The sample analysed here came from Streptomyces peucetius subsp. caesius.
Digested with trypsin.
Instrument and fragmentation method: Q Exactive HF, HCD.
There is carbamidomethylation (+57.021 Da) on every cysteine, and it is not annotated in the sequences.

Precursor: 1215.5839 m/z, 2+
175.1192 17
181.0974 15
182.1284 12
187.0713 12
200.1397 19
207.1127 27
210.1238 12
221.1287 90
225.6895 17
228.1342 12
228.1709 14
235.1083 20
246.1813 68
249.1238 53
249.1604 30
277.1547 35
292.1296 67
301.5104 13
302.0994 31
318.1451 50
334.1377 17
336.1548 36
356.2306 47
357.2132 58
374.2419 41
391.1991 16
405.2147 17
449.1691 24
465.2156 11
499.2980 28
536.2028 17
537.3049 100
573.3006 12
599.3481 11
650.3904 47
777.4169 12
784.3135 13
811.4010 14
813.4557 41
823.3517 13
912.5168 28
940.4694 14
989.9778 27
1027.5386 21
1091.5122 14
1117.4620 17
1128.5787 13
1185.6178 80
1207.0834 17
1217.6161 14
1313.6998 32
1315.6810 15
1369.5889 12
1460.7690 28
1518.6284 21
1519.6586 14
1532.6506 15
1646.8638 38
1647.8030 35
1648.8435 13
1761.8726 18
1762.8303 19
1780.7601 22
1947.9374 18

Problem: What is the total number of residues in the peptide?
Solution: Residues: 21.

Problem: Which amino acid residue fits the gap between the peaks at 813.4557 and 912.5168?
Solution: The peaks are 99.0611 apart, matching valine (V) with residue mass 99.0684.

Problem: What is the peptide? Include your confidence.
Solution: TFSFGEN(deam)GEFKGTDVYLYQVK
Confidence: 0.99

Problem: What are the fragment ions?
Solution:
187.0713 → internal-GE
200.1397 → internal-QV-CO
207.1127 → internal-FS-CO
221.1287 → a2
228.1342 → internal-QV
228.1709 → y2-H2O
235.1083 → internal-FS
246.1813 → y2
249.1238 → b2
249.1604 → internal-YL-CO
277.1547 → internal-YL
292.1296 → internal-YQ
302.0994 → internal-GEN(deam)
318.1451 → b3-H2O
334.1377 → internal-FGE
336.1548 → b3
356.2306 → y3-H2O
357.2132 → y3-NH3
374.2419 → y3
391.1991 → internal-YQV
405.2147 → internal-EFK
449.1691 → internal-FGEN(deam)
465.2156 → b4-H2O
537.3049 → y4
650.3904 → y5
784.3135 → b7
813.4557 → y6
912.5168 → y7
1027.5386 → y8
1091.5122 → y19 2+
1117.4620 → b10
1128.5787 → y9
1185.6178 → y10
1207.0834 → p-NH3 2+
1313.6998 → y11
1460.7690 → y12
1518.6284 → b14
1646.8638 → y14
1761.8726 → y15
1780.7601 → b16
1947.9374 → y17